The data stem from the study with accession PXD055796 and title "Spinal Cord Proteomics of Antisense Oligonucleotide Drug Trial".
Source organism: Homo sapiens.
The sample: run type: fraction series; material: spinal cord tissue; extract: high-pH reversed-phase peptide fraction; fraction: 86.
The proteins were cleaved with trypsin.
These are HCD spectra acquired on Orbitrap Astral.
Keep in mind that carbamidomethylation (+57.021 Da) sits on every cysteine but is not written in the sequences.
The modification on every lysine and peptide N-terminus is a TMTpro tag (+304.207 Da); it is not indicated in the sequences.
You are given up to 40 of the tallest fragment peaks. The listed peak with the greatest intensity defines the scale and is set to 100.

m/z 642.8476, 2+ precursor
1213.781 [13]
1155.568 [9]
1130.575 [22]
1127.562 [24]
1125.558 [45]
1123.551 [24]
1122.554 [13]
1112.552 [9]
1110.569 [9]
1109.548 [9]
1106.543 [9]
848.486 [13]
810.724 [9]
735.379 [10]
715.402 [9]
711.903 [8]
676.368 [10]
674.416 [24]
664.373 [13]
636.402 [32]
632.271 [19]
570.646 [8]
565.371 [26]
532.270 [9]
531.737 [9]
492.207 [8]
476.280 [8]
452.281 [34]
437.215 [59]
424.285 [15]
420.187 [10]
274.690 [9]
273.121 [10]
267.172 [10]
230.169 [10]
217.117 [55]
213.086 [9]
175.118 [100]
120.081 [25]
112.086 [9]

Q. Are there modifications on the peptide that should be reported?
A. No reportable modification.

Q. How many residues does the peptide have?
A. 8 amino acid residues.

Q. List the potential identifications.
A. FLAPDFDR
Chance of being right: 95%

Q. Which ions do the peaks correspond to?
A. {"175.118": "y(1)", "437.215": "y(3)", "452.281": "b(1)", "636.402": "b(3)", "565.371": "b(2)", "120.081": "Imm-F", "632.271": "y(5)-NH3", "424.285": "a(1)", "848.486": "b(5)", "420.187": "y(3)-NH3", "273.121": "y(2)-NH3", "112.086": "Imm-R-NH3", "213.086": "int PD", "1110.569": "b(7)"}

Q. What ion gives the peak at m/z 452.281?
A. The peak at m/z 452.281 comes from b(1), that is, the first residue (F), charge 1+.

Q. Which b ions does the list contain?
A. b1, b2, b3, b5 and b7.

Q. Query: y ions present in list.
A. y1 and y3.